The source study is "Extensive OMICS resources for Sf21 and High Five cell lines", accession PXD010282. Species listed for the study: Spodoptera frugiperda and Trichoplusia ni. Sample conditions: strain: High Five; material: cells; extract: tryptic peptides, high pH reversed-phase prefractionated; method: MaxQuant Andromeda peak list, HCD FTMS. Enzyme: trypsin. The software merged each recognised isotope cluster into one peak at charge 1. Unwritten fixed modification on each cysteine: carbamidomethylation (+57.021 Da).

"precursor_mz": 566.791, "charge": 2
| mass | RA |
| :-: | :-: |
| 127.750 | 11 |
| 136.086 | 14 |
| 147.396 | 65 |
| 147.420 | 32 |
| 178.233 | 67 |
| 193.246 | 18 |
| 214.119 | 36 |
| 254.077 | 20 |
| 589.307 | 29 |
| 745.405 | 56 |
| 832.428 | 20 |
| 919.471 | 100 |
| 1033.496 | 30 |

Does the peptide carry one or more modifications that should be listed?
Negative.

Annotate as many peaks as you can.
y9 at 919.47, y7 at 745.41, b2 at 214.12, y10 at 1033.50, y5 at 589.31, y8 at 832.43

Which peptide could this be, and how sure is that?
VNSSGVAFHSK
Assignment confidence: very strong, 99%